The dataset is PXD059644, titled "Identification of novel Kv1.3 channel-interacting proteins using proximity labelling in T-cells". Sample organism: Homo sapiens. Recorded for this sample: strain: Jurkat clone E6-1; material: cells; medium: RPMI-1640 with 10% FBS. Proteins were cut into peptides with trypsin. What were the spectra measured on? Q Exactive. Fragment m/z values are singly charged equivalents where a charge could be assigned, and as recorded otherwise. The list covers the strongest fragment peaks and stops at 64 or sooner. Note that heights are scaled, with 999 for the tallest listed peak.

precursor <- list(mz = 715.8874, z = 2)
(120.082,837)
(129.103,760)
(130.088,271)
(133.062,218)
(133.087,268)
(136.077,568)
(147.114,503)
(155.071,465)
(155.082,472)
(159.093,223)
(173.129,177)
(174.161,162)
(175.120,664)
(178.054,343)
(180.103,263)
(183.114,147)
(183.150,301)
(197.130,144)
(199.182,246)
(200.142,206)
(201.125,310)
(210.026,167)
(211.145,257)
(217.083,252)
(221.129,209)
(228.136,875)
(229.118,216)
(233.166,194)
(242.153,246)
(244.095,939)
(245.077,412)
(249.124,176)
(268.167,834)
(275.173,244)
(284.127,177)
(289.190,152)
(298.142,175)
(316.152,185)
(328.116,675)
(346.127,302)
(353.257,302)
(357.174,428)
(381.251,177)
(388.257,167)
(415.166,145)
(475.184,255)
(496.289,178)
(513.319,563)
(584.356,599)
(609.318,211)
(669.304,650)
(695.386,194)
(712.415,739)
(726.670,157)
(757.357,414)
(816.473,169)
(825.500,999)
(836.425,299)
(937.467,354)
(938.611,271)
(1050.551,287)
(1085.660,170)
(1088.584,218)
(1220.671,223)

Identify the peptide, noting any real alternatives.
DETFLLQAPLQR (0.99)

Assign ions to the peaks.
Imm-F at 120.08, y1 at 175.12, a2 at 217.08, b2 at 245.08, b3-H2O at 328.12, b3 at 346.13, b4-H2O at 475.18, y4-NH3 at 496.29, y4 at 513.32, y5 at 584.36, y6-NH3 at 695.39, y6 at 712.42, y7 at 825.50, y9 at 1085.66

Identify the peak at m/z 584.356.
It is y5 at m/z 584.356: the last 5 residues (APLQR), charge 1+.

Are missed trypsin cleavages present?
There are none.

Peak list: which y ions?
y1, y4, y5, y6, y7 and y9.

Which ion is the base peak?
Ion y7 is the peak at m/z 825.500: the last 7 residues (LQAPLQR), charge 1+.